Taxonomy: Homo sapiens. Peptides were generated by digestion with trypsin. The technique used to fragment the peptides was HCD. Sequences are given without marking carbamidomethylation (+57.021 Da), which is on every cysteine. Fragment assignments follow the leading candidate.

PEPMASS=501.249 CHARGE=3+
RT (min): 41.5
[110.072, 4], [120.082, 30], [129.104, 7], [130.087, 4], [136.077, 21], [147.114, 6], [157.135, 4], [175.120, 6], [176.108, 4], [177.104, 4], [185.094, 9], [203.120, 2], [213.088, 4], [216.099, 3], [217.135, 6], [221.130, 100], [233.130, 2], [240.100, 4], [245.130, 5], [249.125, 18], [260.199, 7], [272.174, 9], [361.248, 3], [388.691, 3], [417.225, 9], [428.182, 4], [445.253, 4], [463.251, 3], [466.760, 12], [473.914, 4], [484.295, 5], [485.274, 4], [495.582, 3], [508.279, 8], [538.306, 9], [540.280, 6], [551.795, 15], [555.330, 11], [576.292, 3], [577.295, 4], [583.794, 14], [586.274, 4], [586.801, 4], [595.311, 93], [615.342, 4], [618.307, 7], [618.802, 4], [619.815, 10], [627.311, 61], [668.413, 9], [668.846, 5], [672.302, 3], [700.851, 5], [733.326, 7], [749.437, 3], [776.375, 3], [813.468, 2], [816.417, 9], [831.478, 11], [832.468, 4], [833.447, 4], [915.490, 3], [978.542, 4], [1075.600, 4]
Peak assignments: imm(F) at 120.082; y1 at 175.120; a2 at 221.130; b2 at 249.125; y2 at 272.174; y7(2+) at 417.225; y8(2+) at 466.760; y9-CH4SO(2+) at 508.279; y9(2+) at 540.280; y10-CH4SO(2+) at 551.795; y10(2+) at 583.794; y11-CH4SO(2+) at 595.311; y5-NH3 at 615.342; y11-H2O(2+) at 618.307; y11-NH3(2+) at 618.802; y11(2+) at 627.311; y12-CH4SO(2+) at 668.846; y12(2+) at 700.851; y7-NH3 at 816.417; y7 at 833.447; y8-NH3 at 915.490
Best candidate: TFSSM[+15.9949]VSNGFRPR (confidence 0.99)
PTMs: oxidation on M5
Molecular formula: C64H100N20O20S
Theoretical neutral mass: 1500.7143 Da
Bond coverage: 8 of 12
Measured neutral mass: 1500.725 Da
Order not fixed by the main ion series: S7-R11